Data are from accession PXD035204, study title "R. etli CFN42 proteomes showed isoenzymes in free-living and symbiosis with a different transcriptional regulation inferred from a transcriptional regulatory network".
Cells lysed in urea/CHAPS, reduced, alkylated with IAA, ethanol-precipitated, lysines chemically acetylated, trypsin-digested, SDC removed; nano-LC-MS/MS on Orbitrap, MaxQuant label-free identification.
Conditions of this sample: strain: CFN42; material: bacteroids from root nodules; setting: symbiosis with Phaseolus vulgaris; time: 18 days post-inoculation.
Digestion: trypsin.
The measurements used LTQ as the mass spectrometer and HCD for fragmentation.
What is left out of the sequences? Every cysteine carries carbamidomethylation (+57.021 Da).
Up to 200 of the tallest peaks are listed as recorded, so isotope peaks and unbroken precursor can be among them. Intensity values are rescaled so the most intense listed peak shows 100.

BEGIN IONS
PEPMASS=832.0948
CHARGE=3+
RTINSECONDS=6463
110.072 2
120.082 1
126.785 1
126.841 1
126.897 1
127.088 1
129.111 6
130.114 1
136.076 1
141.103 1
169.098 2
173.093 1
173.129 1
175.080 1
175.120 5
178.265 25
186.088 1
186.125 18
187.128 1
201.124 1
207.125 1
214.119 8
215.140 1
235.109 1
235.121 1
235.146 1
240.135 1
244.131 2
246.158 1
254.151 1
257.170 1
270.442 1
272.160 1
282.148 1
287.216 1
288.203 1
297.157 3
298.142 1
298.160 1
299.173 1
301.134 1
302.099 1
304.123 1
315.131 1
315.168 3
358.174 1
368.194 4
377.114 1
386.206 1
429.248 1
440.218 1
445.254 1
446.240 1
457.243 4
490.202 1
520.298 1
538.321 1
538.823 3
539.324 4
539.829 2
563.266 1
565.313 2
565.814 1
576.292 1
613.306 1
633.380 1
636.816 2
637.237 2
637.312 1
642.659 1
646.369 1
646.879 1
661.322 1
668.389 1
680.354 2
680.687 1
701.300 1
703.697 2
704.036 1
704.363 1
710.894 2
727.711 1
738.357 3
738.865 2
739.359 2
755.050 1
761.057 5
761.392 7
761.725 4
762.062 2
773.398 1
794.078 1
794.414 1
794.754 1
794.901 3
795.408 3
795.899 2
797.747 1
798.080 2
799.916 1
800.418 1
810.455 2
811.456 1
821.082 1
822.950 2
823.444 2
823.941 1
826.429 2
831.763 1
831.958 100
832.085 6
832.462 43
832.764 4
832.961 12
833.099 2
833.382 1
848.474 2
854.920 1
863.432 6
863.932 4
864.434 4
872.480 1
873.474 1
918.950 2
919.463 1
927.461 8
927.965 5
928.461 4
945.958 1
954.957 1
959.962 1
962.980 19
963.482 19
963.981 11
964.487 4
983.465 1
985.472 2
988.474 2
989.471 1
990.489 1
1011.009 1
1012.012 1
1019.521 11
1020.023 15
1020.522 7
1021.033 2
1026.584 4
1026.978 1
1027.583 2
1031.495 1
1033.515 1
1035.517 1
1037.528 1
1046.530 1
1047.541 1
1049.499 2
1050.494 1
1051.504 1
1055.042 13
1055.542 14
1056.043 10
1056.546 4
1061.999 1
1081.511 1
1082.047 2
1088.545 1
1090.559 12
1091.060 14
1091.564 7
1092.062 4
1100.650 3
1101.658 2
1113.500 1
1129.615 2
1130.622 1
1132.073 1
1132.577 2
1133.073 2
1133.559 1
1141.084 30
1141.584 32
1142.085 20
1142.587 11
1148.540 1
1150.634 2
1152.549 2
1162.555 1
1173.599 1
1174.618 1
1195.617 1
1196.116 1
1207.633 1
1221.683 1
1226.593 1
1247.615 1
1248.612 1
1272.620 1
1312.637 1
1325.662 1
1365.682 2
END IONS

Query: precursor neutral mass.
That works out to 2493.263 Da: (m/z − 1.00728) × 3.

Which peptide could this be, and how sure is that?
NVTAAIAQHICADRYPSGSPLPR [confident]

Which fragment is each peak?
imm(H) 110.072, imm(Y) 136.076, int TA 173.093, int VT-CO 173.129, y1 175.120, a2 186.125, a2 isotope 187.128, int VT 201.124, b2 214.119, int TAA 244.131, int VTA-H2O 254.151, int VTA 272.160, b3-H2O 297.157, b3-NH3 298.142, b3-H2O isotope 298.160, b3 315.168, b4-H2O 368.194, b4 386.206, a5 429.248, b5-NH3 440.218, b5 457.243, y10++ 565.313, y10++ isotope 565.814, y13++ 738.357, y13++ isotope 738.865, y21+++ 761.057, y21+++ isotope 761.392, y21+++ 2nd isotope 761.725, y21+++ 3rd isotope 762.062, y22+++ 794.078, y22+++ isotope 794.414, y22+++ 2nd isotope 794.754, y14++ 794.901, y14++ isotope 795.408, y8 810.455, y8 isotope 811.456, y15-NH3++ 854.920, y15++ 863.432, y15++ isotope 863.932, y15++ 2nd isotope 864.434, y16-NH3++ 918.950, y16++ 927.461, y16++ isotope 927.965, y16++ 2nd isotope 928.461, b18-NH3++ 954.957, y17++ 962.980, y17++ isotope 963.482, y17++ 2nd isotope 963.981, y17++ 3rd isotope 964.487, y18-NH3++ 1011.009, y18++ 1019.521, y18++ isotope 1020.023, y18++ 2nd isotope 1020.522, y19-NH3++ 1046.530, y19++ 1055.042, y19++ isotope 1055.542, y19++ 2nd isotope 1056.043, y19++ 3rd isotope 1056.546, y20-NH3++ 1082.047, y20++ 1090.559, y20++ isotope 1091.060, y20++ 2nd isotope 1091.564, y20++ 3rd isotope 1092.062, y10 1129.615, y10 isotope 1130.622, y21-H2O++ 1132.073, y21-NH3++ 1132.577, y21-NH3++ isotope 1133.073, y21++ 1141.084, y21++ isotope 1141.584, y21++ 2nd isotope 1142.085, y21++ 3rd isotope 1142.587